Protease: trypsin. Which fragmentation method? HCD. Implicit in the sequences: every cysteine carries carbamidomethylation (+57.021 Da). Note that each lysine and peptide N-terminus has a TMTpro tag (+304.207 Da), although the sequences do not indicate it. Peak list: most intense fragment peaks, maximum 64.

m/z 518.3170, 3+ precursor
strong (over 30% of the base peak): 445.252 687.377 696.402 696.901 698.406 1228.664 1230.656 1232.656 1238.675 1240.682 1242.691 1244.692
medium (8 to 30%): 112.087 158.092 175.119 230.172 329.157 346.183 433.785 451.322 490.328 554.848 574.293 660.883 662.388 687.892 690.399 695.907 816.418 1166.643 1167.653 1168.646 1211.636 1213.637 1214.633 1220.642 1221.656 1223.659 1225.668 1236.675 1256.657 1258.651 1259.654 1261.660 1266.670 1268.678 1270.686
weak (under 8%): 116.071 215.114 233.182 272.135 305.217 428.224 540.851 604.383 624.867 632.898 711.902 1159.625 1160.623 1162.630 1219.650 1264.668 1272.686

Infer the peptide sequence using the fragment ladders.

Precursor record: m/z 518.3170 | charge 3+ | neutral mass 1551.929 Da.

y series | from C-terminus | start H2O + H+ (19.018):
y1 175.119: +156.101 = R
y? 346.183: +171.064 = a gap that could be G + N
y? 445.252: +99.069 = V
y? 574.293: +129.041 = E
y? 687.377: +113.084 = L/I
y? 816.418: +129.041 = E
Step from the last y ion to MH+: 736.52 = K(+304.21) with the terminal +304.21

From these steps alone: KELEV[171.064]R. Mass does not tell L from I, so L stands for either.

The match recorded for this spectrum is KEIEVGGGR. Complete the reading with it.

GGG accounts for the 171.064 gap (calc. 171.064).
Calculated mass 1551.923 Da; observed 1551.929 Da.

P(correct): 99%
Explained peaks:
- y1, 175.119
- y4, 346.183
- y5, 445.252
- y6, 574.293
- y7, 687.377
- y8, 816.418
- b2^2, 433.785
- b3^2, 490.328
- b4^2, 554.848
- b5^2, 604.383
- b6^2, 632.898
- y1-17, 158.092
- y2-17, 215.114
- y3-17, 272.135
- y4-17, 329.157
- y5-17, 428.224
- imm. R-17, 112.087
- tag ion, 305.217